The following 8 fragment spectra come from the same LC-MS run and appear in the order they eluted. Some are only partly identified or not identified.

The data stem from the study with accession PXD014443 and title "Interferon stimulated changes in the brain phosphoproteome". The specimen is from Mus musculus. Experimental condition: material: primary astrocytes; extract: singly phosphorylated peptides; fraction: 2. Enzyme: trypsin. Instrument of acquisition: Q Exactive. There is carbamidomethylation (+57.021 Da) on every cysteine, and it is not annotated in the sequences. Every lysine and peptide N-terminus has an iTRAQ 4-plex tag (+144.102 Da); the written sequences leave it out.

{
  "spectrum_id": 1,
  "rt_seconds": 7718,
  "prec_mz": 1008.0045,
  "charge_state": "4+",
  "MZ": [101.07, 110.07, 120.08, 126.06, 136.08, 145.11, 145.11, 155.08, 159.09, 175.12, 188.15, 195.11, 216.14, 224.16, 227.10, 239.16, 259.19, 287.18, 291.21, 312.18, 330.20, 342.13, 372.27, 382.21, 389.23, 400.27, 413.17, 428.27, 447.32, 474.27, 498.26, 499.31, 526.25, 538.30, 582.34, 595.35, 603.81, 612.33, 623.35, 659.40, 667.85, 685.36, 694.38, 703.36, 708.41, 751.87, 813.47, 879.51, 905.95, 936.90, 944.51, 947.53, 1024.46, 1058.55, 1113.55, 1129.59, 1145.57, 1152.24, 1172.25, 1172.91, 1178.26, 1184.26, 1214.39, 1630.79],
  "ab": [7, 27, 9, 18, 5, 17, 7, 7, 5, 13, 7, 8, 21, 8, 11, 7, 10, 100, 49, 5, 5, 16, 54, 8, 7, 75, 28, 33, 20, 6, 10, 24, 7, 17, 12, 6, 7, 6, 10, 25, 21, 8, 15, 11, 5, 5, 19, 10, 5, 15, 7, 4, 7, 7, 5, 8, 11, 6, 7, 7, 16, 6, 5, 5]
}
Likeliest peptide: AAIPPPVYEEPDRPRS(ph)PTGPSNSFLANMGGTVAHK 0.50; or AAIPPPVYEEPDRPRSPTGPS(ph)NSFLANMGGTVAHK 0.10; or AAIPPPVYEEPDRPRSPTGPSNS(ph)FLANMGGTVAHK 0.10; or AAIPPPVY(ph)EEPDRPRSPTGPSNSFLANMGGTVAHK 0.10
Interpreted peaks (best match):
* 287.18 = b2
* 400.27 = b3
* 372.27 = a3
* 291.21 = y1
* 428.27 = y2
* 110.07 = H immonium
* 499.31 = y3
* 216.14 = b1
* 813.47 = y7
* 145.11 = cleaved tag
* 342.13 = internal EPD
* 227.10 = internal EP
* 259.19 = a2
* 120.08 = F immonium
* 1129.59 = y10
* 195.11 = internal PP
* 188.15 = a1
* 1058.55 = y9
* 944.51 = y8
* 155.08 = internal GP
* 136.08 = Y immonium

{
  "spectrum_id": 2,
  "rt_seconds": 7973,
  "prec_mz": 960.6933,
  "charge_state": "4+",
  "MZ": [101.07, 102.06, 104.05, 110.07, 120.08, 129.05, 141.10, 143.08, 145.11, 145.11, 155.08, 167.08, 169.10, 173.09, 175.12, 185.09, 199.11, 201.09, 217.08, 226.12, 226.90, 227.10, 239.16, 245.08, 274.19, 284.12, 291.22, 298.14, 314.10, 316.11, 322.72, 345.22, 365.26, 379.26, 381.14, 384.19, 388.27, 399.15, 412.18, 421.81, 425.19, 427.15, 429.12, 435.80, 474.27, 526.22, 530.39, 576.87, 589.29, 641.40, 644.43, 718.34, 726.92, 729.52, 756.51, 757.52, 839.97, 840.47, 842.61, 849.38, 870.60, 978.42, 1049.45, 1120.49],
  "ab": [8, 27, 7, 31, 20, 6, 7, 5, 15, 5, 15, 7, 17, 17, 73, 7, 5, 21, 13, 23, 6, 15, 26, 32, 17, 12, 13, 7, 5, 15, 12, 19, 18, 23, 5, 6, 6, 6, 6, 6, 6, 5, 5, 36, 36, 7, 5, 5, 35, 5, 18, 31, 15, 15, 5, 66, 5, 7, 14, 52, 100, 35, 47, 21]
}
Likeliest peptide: KLGGLLPAGGENGPEATDVS(ph)DEDEAAEMEDEAVR 0.55; or KLGGLLPAGGENGPEAT(ph)DVSDEDEAAEMEDEAVR 0.40
Protein's organism: Mus musculus
Interpreted peaks (best match):
* 870.60 = b6
* 175.12 = y1
* 757.52 = b5
* 849.38 = y7
* 1049.45 = y9
* 474.27 = y4
* 435.80 = b6(2+)
* 978.42 = y8
* 589.29 = y5
* 245.08 = internal DE
* 718.34 = y6
* 102.06 = E immonium
* 379.26 = b5(2+)
* 226.12 = internal PAG
* 201.09 = internal EA
* 1120.49 = y10
* 345.22 = y3
* 644.43 = b4
* 173.09 = internal AT
* 274.19 = y2
* 169.10 = internal PA
* 316.11 = internal DEA
* 729.52 = a5
* 726.92 = b13(2+)
* 155.08 = internal GP
* 145.11 = cleaved tag
* 227.10 = internal PE
* 842.61 = a6
* 217.08 = internal TD
* 322.72 = b4(2+)
* 284.12 = internal GPE
* 104.05 = M immonium
* 298.14 = internal PEA
* 526.22 = internal PAGGEN
* 840.47 = b15(2+) 13C
* 141.10 = internal PA-CO
* 412.18 = internal PAGGE
* 425.19 = y7(2+)
* 199.11 = internal PE-CO
* 530.39 = b2
* 576.87 = b10(2+)
* 143.08 = internal AA
* 839.97 = b15(2+)
* 641.40 = b11(2+)

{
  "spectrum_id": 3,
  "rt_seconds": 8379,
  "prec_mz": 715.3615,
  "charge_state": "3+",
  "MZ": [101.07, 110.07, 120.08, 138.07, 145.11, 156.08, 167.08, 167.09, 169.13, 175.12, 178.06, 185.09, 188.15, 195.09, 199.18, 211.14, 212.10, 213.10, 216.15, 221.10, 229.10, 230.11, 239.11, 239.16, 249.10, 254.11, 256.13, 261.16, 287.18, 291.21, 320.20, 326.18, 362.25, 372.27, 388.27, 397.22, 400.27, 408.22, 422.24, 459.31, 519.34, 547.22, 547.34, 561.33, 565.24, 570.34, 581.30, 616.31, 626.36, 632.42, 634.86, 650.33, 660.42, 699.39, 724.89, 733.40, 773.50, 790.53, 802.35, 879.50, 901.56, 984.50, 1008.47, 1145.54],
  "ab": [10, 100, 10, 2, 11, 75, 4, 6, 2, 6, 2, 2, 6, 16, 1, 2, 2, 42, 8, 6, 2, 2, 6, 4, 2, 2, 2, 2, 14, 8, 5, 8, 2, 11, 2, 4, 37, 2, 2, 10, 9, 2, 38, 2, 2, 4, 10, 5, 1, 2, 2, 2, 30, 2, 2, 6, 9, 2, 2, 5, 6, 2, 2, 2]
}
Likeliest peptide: AALFLLQHTEQS(ph)PSALGH 0.98
Modified residues: phosphorylation on S12
Precursor error: +1.9 ppm
Explained intensity: 85%
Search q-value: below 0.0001
Protein's organism: Mus musculus
Interpreted peaks:
* 110.07 = H immonium
* 156.08 = y1
* 213.10 = y2
* 547.34 = b4
* 400.27 = b3
* 660.42 = b5
* 195.09 = y2-H2O
* 287.18 = b2
* 145.11 = cleaved tag
* 372.27 = a3
* 581.30 = y6
* 120.08 = F immonium
* 101.07 = Q immonium
* 519.34 = a4
* 773.50 = b6
* 326.18 = y3
* 216.15 = b1
* 188.15 = a1
* 733.40 = b12-H3PO4(2+)
* 901.56 = b7
* 221.10 = internal HT-H2O
* 239.11 = internal HT
* 167.08 = internal PS-H2O
* 397.22 = y4
* 570.34 = b9(2+)
* 185.09 = internal PS
* 256.13 = internal PSA
* 632.42 = a5
* 561.33 = b9-H2O(2+)
* 650.33 = y7-H3PO4
* 261.16 = internal LF
* 1008.47 = y10-H3PO4
* 634.86 = b10(2+)
* 1145.54 = y11-H3PO4
* 138.07 = y1-H2O

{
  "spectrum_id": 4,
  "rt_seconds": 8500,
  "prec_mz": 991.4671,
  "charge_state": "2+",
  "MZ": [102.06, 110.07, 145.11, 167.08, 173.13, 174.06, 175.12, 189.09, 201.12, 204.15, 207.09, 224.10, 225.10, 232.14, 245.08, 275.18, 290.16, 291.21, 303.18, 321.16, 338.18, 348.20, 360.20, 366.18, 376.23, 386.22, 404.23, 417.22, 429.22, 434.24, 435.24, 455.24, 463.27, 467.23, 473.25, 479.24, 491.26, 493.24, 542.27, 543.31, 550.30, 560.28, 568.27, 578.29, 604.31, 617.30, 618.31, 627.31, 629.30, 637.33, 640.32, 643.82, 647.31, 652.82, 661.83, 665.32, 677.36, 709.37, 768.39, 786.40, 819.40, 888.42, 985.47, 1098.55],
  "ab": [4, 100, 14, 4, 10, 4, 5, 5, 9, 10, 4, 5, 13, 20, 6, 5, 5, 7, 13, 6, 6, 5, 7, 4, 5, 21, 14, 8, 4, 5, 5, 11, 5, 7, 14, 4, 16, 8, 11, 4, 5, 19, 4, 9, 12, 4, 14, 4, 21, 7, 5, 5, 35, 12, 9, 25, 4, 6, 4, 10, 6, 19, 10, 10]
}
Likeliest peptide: SATSSSPGS(ph)PIHSLETSL 0.98
Modified residues: phosphorylation on S9
Precursor error: +1.7 ppm
Explained intensity: 71%
Interpreted peaks:
* 110.07 = H immonium
* 647.31 = b6-H2O
* 665.32 = b6
* 386.22 = b3-H2O
* 232.14 = b1
* 888.42 = b9-H3PO4
* 560.28 = b5-H2O
* 491.26 = b4
* 145.11 = cleaved tag
* 473.25 = b4-H2O
* 618.31 = b12-H3PO4(2+)
* 404.23 = b3
* 225.10 = internal HS
* 303.18 = b2
* 985.47 = b10-H3PO4
* 1098.55 = b11-H3PO4
* 204.15 = a1
* 786.40 = y7
* 578.29 = b5
* 201.12 = y2-H2O
* 661.83 = b13-H3PO4(2+)
* 467.23 = internal HSLE
* 338.18 = internal IHS
* 819.40 = b8
* 348.20 = internal PIH
* 376.23 = a3
* 189.09 = internal TS
* 435.24 = internal PIHS
* 275.18 = a2
* 463.27 = a4
* 550.30 = a5
* 677.36 = internal PIHSLE
* 207.09 = internal HS-H2O
* 102.06 = E immonium
* 768.39 = y7-H2O

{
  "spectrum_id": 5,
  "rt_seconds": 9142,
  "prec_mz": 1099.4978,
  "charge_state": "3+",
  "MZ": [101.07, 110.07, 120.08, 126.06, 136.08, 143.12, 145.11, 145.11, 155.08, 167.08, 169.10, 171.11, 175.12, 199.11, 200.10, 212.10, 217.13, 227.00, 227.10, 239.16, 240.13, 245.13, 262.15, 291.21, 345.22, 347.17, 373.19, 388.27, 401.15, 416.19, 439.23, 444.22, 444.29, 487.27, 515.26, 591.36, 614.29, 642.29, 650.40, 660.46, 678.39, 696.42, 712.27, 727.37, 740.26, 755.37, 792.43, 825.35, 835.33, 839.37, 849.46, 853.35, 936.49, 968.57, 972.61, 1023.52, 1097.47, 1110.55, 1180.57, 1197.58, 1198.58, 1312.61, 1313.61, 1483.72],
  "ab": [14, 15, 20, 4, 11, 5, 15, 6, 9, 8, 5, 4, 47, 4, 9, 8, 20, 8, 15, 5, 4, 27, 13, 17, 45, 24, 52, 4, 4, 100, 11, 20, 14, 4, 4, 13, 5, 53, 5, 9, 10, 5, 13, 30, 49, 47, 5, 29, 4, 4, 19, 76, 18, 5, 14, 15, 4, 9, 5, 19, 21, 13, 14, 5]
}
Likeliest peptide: SDS(ph)PEIPFQAATGSSDGLDSSSSGNSFVGLR 0.99
Modified residues: phosphorylation on S3
Precursor error: +2.3 ppm
Explained intensity: 80%
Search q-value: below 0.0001
Interpreted peaks:
* 416.19 = b3-H3PO4
* 853.35 = b6
* 642.29 = b5-H3PO4
* 373.19 = internal PFQ
* 740.26 = b5
* 175.12 = y1
* 755.37 = b6-H3PO4
* 345.22 = y3
* 825.35 = a6
* 245.13 = internal PF
* 347.17 = b2
* 1198.58 = b10-H3PO4
* 217.13 = internal PF-CO
* 120.08 = F immonium
* 444.22 = internal PFQA
* 849.46 = y8
* 1197.58 = y12
* 936.49 = y9
* 1023.52 = y10
* 227.10 = internal PE
* 145.11 = cleaved tag
* 101.07 = Q immonium
* 1313.61 = y13 13C
* 444.29 = y4
* 1312.61 = y13
* 591.36 = y5
* 712.27 = a5
* 678.39 = y6
* 200.10 = internal QA
* 1110.55 = y11
* 143.12 = internal GL-CO
* 792.43 = y7
* 1180.57 = y12-NH3
* 171.11 = internal GL
* 835.33 = b6-H2O
* 199.11 = internal PE-CO
* 1097.47 = b8
* 515.26 = internal PFQAA

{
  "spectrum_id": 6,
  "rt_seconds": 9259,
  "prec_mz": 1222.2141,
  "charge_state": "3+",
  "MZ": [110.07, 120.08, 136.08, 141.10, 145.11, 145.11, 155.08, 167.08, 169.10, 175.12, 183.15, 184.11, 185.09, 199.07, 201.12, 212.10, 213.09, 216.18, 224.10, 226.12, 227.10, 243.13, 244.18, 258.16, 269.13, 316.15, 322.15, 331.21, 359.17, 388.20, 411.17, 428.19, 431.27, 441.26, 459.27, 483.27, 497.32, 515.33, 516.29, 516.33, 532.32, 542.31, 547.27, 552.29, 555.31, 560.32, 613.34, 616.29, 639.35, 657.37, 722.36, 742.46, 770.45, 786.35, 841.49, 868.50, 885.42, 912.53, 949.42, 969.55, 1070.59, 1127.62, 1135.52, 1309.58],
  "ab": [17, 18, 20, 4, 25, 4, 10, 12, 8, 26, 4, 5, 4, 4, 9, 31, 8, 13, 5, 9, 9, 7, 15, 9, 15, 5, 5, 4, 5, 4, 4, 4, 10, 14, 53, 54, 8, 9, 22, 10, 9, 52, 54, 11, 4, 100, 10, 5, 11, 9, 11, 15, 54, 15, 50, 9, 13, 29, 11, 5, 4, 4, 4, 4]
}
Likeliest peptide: VSQTPIAAGTGPNFSLSDLESSSYYSM(ox)S(ph)PGAM(ox)R 0.75
Interpreted peaks:
* 560.32 = b4
* 770.45 = b6
* 483.27 = y5-CH4SO
* 547.27 = y5
* 459.27 = b3
* 542.31 = b4-H2O
* 841.49 = b7
* 212.10 = internal PN
* 912.53 = b8
* 175.12 = y1
* 145.11 = cleaved tag
* 136.08 = Y immonium
* 120.08 = F immonium
* 244.18 = b1
* 742.46 = a6
* 269.13 = internal GPN
* 441.26 = b3-H2O
* 216.18 = a1
* 639.35 = b5-H2O
* 155.08 = internal GP
* 431.27 = a3
* 532.32 = a4
* 201.12 = internal SL
* 258.16 = y2-CH4SO
* 226.12 = internal PGA
* 657.37 = b5
* 243.13 = internal LE
* 359.17 = internal PNF
* 616.29 = y6-H3PO4
* 969.55 = b9
* 184.11 = internal PN-CO
* 316.15 = internal LSD
* 322.15 = y2
* 331.21 = b2
* 1070.59 = b10
* 1127.62 = b11

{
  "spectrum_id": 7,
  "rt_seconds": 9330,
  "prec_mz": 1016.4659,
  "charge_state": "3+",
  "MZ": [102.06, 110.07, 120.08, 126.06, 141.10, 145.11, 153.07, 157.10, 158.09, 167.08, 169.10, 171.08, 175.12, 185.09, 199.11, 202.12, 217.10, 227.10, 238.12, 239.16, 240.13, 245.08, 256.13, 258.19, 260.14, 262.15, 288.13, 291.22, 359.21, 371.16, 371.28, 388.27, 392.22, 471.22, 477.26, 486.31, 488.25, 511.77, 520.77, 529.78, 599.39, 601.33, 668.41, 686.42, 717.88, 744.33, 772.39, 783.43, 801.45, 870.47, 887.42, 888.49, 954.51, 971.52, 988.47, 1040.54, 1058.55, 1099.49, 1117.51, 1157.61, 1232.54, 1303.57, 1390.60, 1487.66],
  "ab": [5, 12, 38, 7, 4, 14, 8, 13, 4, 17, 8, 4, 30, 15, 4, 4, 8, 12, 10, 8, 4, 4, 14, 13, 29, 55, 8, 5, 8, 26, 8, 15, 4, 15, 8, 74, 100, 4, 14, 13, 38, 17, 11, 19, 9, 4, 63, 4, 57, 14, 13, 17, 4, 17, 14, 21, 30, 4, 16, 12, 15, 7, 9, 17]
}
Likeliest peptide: LLDLSDSTS(ph)VASFPSADETDGNLPESR 0.60; or LLDLSDST(ph)SVASFPSADETDGNLPESR 0.30
Protein's organism: Mus musculus
Interpreted peaks (best match):
* 488.25 = y4
* 486.31 = b3
* 772.39 = y7
* 801.45 = b6
* 262.15 = y2
* 599.39 = b4
* 120.08 = F immonium
* 175.12 = y1
* 1058.55 = b9-H3PO4
* 371.16 = internal PSAD
* 686.42 = b5
* 167.08 = internal PS-H2O
* 971.52 = b8-H2O
* 601.33 = y5
* 888.49 = b7
* 1487.66 = y14
* 1117.51 = y10
* 471.22 = y4-NH3
* 185.09 = internal PS
* 1232.54 = y11
* 870.47 = b7-H2O
* 988.47 = y9
* 145.11 = cleaved tag
* 256.13 = internal PSA
* 887.42 = y8
* 157.10 = internal PS-CO
* 258.19 = b1
* 1157.61 = b10-H3PO4
* 227.10 = internal PE
* 668.41 = b5-H2O
* 238.12 = internal PSA-H2O
* 1390.60 = y13
* 371.28 = b2
* 1303.57 = y12
* 102.06 = E immonium
* 783.43 = b6-H2O
* 158.09 = y1-NH3
* 199.11 = internal PE-CO
* 744.33 = y14(2+)
* 1099.49 = y10-H2O
* 245.08 = internal DE

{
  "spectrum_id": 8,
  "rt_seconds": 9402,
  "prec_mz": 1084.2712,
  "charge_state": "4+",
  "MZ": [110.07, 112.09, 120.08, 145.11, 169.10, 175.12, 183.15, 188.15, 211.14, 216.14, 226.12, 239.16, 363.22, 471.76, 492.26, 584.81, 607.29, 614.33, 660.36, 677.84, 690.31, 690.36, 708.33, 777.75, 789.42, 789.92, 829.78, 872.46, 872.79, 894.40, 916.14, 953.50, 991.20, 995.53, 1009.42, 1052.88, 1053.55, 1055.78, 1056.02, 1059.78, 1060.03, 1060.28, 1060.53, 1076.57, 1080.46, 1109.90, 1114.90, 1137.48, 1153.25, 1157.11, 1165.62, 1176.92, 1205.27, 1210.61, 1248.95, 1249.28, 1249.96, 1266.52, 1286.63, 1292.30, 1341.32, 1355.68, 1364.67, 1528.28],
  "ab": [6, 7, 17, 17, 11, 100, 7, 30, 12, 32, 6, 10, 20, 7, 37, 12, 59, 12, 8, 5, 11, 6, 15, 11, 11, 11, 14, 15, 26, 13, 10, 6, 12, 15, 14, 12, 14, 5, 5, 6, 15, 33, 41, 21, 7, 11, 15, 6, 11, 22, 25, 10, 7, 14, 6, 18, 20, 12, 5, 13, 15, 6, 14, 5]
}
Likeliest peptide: AFEDTADDAGELIEERPPFPAATAPLAQPERGS(ph)LGSLDR 0.75; or AFEDTADDAGELIEERPPFPAATAPLAQPERGSLGS(ph)LDR 0.10
Protein's organism: Mus musculus
Interpreted peaks (best match):
* 175.12 = y1
* 607.29 = b4
* 1060.53 = precursor-H3PO4(4+) 13C3
* 492.26 = b3
* 1060.28 = precursor-H3PO4(4+) 13C2
* 216.14 = b1
* 188.15 = a1
* 1165.62 = y23-H3PO4(2+)
* 363.22 = b2
* 120.08 = F immonium
* 145.11 = cleaved tag
* 1060.03 = precursor-H3PO4(4+) 13C
* 708.33 = b5
* 1009.42 = b8
* 894.40 = b7
* 211.14 = internal PL
* 584.81 = y11-H3PO4(2+)
* 1266.52 = b11
* 169.10 = internal PA
* 789.92 = y15-H3PO4(2+) 13C
* 690.31 = b5-H2O
* 789.42 = y15-H3PO4(2+)
* 660.36 = y6
* 183.15 = internal PL-CO
* 112.09 = R-NH3 immonium
* 471.76 = y9-H3PO4(2+)
* 1080.46 = b9
* 226.12 = internal QP
* 1137.48 = b10
* 1059.78 = precursor-H3PO4(4+)